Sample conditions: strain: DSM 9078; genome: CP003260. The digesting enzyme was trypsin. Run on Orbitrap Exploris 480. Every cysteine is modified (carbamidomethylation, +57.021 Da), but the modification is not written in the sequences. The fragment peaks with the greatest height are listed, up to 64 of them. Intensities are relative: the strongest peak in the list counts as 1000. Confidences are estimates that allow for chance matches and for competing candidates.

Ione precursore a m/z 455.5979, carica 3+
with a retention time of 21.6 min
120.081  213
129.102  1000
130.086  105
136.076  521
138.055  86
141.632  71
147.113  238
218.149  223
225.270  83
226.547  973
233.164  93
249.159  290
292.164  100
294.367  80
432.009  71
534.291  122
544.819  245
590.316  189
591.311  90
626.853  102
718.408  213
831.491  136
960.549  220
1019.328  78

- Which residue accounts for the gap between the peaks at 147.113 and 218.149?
  The peaks are 71.036 apart, matching alanine (A) with residue mass 71.037.

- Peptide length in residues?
  Number of residues: 12.

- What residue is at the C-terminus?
  Lysine, written K.

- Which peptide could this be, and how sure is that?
  * LYKEIKDSGIAK (near certain)

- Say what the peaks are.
  129.102 [y1-18], 136.076 [immonium Y], 249.159 [a2], 544.819 [y10(2+)], 147.113 [y1], 218.149 [y2], 718.408 [y7], 590.316 [y6], 831.491 [y8], 534.291 [b4], 130.086 [y1-17], 292.164 [int(YK)]